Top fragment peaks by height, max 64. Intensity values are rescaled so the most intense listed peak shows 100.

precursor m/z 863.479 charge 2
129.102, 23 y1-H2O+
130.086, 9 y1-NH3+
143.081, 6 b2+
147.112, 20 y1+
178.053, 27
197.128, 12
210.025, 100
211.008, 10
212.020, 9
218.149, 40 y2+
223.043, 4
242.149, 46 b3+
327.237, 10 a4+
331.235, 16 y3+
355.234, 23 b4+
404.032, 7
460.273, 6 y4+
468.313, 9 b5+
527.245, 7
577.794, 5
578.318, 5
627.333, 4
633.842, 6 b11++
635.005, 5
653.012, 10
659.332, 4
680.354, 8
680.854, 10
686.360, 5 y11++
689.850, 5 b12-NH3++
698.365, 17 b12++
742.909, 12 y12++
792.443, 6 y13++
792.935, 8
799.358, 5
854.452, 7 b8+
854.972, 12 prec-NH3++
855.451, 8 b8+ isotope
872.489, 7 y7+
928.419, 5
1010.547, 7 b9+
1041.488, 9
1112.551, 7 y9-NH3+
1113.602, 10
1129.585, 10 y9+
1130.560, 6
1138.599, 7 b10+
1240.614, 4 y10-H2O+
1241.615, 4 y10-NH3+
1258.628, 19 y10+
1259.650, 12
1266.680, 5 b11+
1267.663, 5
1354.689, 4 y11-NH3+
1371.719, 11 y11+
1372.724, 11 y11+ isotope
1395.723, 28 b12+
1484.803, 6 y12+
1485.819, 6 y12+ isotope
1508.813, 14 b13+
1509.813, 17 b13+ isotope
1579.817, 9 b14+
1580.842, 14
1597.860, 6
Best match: AAVLLEQERQQEIAK
Confidence in the match: 0.99
Molecular formula: C74H128N22O25 | Calculated monoisotopic mass: 1724.9421 Da | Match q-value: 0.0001 | Source protein: Splicing factor 3B subunit 2 (SF3B2, Q13435) | Observed mass: 1724.943 Da | Residues whose order the peaks leave open: Q7-E8

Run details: Species in the dataset: Homo sapiens and Mus musculus. Protease used: trypsin. Measured on Q Exactive.